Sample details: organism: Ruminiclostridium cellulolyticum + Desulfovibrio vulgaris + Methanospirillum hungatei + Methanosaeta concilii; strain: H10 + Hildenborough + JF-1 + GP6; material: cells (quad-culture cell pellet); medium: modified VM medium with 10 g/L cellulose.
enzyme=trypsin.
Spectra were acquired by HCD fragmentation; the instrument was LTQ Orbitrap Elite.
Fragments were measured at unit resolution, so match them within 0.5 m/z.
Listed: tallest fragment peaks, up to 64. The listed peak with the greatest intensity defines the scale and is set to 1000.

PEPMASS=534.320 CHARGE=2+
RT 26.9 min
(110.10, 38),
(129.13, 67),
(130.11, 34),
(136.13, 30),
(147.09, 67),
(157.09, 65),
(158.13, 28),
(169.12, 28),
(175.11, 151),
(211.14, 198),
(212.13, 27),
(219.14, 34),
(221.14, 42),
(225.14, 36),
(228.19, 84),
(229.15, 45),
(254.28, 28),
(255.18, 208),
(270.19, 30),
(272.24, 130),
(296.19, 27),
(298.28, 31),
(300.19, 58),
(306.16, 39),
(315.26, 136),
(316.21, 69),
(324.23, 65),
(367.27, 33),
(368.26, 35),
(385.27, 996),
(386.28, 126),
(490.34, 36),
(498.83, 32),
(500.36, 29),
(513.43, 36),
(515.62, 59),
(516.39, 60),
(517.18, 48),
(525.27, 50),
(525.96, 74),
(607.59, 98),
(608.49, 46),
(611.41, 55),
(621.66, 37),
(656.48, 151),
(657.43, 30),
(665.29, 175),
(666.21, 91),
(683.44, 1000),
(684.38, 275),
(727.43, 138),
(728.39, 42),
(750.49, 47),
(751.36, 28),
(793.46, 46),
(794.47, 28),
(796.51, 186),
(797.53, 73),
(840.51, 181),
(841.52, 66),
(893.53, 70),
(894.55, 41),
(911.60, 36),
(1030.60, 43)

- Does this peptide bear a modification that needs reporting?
  No modifications to list.

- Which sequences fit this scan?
  ARIAGVDLPR
Estimated confidence: 0.99
Other contenders: nothing close

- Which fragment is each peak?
  y(1)-H2O = 157.09, y(1) = 175.11, b(2)-NH3 = 211.14, b(2) = 228.19, y(2)-H2O = 254.28, y(2)-NH3 = 255.18, y(2) = 272.24, y(5)^2 = 300.19, b(3)-NH3 = 324.23, y(3)-H2O = 367.27, y(3)-NH3 = 368.26, y(3) = 385.27, y(3)+i = 386.28, y(9)^2 = 498.83, y(4) = 500.36, y(6) = 656.48, y(6)+i = 657.43, b(7)-H2O = 665.29, b(7)-H2O+i = 666.21, b(7) = 683.44, b(7)+i = 684.38, y(7) = 727.43, y(7)+i = 728.39, b(8) = 796.51, b(8)+i = 797.53, y(8) = 840.51, y(8)+i = 841.52, b(9) = 893.53, b(9)+i = 894.55

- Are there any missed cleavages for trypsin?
  The chain stayed uncut after R2, which makes 1.